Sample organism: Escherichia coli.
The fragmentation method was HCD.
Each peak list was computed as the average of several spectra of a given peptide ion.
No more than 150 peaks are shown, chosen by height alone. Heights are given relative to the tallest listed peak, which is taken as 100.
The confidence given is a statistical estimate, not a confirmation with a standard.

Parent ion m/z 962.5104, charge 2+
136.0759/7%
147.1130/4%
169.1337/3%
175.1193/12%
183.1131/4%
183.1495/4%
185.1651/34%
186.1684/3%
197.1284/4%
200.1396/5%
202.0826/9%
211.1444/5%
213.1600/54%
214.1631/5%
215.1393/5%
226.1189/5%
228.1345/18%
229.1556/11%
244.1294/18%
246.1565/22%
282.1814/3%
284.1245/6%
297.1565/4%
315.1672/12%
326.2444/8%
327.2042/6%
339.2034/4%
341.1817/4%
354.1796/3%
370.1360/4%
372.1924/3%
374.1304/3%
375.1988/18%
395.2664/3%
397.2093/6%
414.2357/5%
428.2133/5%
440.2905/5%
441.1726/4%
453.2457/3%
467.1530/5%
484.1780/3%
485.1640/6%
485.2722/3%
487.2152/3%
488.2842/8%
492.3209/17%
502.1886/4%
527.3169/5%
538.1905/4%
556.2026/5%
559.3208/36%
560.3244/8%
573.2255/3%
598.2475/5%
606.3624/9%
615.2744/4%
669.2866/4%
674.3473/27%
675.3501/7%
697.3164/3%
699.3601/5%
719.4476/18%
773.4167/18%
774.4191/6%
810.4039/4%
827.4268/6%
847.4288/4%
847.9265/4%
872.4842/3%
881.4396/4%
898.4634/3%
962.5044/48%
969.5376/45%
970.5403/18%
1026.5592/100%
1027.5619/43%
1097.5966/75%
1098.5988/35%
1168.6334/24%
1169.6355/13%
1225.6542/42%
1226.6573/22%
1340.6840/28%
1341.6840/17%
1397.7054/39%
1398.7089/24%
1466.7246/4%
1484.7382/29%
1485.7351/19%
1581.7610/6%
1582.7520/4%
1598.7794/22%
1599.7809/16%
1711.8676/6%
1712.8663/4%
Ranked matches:
1. LVINSGN(deam)GAAGPVVDAIEAR | 0.99
Modifications: deamidation on N7; Elemental formula: C82H138N24O29; Intensity explained: 84%; Bonds covered: 18 of 19; Protein's organism: Escherichia coli; Order taken from the database: L1-V2
Assignments: 1026.5592 y10, 1097.5966 y11, 213.1600 b2, 962.5044 precursor(2+), 969.5376 y9, 1027.5619 y10 M+1, 1225.6542 y13, 1397.7054 y15, 559.3208 y5, 1098.5988 y11 M+1, 185.1651 a2, 1484.7382 y16, 1340.6840 y14, 674.3473 y6, 1168.6334 y12, 1398.7089 y15 M+1, 1226.6573 y13 M+1, 246.1565 y2, 1598.7794 y17, 1485.7351 y16 M+1, 375.1988 y3, 970.5403 y9 M+1, 773.4167 y7, 228.1345 internal-IN, 1341.6840 y14 M+1, 1599.7809 y17 M+1, 1169.6355 y12 M+1, 175.1193 y1, 315.1672 internal-INS, 202.0826 internal-NS, 326.2444 b3, 488.2842 y4, 560.3244 y5 M+1, 675.3501 y6 M+1, 1581.7610 y17-NH3, 774.4191 y7 M+1, 327.2042 internal-VIN, 827.4268 b9, 1711.8676 y18, 226.1189 internal-AGP, 200.1396 internal-IN-CO, 214.1631 b2 M+1, 414.2357 internal-VINS, 440.2905 b4, 527.3169 b5, 1712.8663 y18 M+1, 810.4039 b9-NH3, 297.1565 internal-AAGP, 881.4396 b10-NH3, 1466.7246 y16-H2O, 1582.7520 y17-NH3 M+1, 847.9265 y18-H2O(2+) M+1, 197.1284 internal-PV, 847.4288 y18-H2O(2+), 372.1924 internal-INSG, 872.4842 y8, 374.1304 internal-NSGN(deam), 898.4634 b10, 186.1684 a2 M+1, 169.1337 internal-PV-CO